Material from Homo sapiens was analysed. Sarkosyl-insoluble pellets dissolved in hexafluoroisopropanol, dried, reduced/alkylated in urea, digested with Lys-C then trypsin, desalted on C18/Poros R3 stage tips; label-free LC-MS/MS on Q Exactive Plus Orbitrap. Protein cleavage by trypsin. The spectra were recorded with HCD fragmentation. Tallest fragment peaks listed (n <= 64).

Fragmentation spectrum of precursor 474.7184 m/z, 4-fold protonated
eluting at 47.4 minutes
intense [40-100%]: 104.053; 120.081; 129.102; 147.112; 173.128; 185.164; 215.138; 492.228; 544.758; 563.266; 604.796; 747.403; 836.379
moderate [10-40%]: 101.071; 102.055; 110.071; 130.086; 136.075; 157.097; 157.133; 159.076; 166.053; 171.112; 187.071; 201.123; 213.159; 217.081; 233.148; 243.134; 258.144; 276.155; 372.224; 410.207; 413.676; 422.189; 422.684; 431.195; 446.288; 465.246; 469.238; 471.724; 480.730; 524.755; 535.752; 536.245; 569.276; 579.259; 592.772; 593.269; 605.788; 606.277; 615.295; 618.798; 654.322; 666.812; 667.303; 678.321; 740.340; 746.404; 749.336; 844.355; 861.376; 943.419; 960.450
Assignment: QEHHLSEVQNMASEEK
Reliability: 0.90
Next best: none close
Modifications: none
Elemental formula: C77H122N24O30S
Monoisotopic mass: 1894.8479 Da
Matched intensity: 55%
Backbone bonds with an ion: 7 of 15
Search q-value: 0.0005
Protein: Isocitrate dehydrogenase [NAD] subunit beta, mitochondrial (IDH3B, O43837)
Species: Homo sapiens
Cleavage: one end was not made by the enzyme
Fragment matches:
101.071,a1
102.055,E immonium
104.053,M immonium
110.071,H immonium
129.102,y1-H2O
130.086,y1-NH3
147.112,y1
159.076,internal-AS
173.128,internal-LS-CO
201.123,internal-LS
217.081,internal-SE
258.144,y2-H2O
276.155,y2
422.189,b7-H2O²⁺
422.684,b7-NH3²⁺
431.195,b7²⁺
471.724,b8-H2O²⁺
480.730,b8²⁺
492.228,y4
535.752,b9-H2O²⁺
536.245,b9-NH3²⁺
544.758,b9²⁺
563.266,y5
592.772,b10-H2O²⁺
593.269,b10-NH3²⁺
667.303,b11²⁺
844.355,b7-NH3
861.376,b7
943.419,b8-NH3
960.450,b8